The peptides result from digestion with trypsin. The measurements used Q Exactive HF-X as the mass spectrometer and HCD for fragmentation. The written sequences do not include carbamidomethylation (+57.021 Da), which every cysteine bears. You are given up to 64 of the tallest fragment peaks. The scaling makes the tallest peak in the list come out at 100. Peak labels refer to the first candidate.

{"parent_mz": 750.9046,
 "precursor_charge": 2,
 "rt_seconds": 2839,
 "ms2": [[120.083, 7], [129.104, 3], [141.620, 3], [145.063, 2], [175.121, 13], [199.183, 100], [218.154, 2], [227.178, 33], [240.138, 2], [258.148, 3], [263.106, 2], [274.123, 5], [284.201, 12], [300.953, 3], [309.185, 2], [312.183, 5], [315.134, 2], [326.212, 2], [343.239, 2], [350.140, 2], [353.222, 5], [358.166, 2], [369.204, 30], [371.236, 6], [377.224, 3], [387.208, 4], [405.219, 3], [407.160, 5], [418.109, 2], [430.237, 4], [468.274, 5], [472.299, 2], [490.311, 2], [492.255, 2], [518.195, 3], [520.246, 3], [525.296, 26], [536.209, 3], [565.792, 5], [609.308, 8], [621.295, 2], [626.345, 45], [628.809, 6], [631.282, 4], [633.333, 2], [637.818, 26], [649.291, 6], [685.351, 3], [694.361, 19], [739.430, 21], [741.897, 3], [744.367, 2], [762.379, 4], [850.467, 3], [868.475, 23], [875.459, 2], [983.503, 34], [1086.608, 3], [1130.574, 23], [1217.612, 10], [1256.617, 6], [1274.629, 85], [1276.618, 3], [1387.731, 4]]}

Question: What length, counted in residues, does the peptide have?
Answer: Peptide length = 14 residues.

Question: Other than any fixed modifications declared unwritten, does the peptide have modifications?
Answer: No reportable modification.

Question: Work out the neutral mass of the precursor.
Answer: Subtract 1.00728 from the m/z and multiply the result by 2: 1499.795 Da.

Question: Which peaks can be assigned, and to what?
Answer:
y1 +R	175.121
y2 +H	312.183
y3 +G	369.204
y4 +V	468.274
y5 +G	525.296
y6 +T	626.345
y7 +I	739.430
y8 +E	868.475
y9 +D	983.503
y9²⁺	492.255
y10 +F	1130.574
y10²⁺	565.792
y11 +S	1217.612
y11²⁺	609.308
y12 +G	1274.629
y12²⁺	637.818
y13²⁺ +I	694.361
b2 +II	227.178
b3 +G	284.201
b4 +S	371.236
b6 +FD	633.333
b7 +E	762.379
b8 +I	875.459
y8-H2O	850.467
y12-H2O	1256.617
y12-H2O²⁺	628.809
y13-H2O²⁺	685.351
b4-H2O	353.222
b7-H2O	744.367
a2	199.183
a4	343.239
precursor-H2O²⁺	741.897
internal-GS	145.063
internal-IGS-H2O	240.138
internal-IGS	258.148
internal-FD	263.106
internal-SFD	350.140
internal-DEI	358.166
internal-IGSF	405.219
internal-GSFD	407.160
imm(F)	120.083

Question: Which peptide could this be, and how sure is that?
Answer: IIGSFDEITGVGHR
Conf.: firm, 99%
Not ruled out: -

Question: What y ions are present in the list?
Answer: y1, y2, y3, y4, y5, y6, y7, y8, y9, y10, y11, y12 and y13.

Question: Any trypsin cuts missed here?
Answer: No missed sites.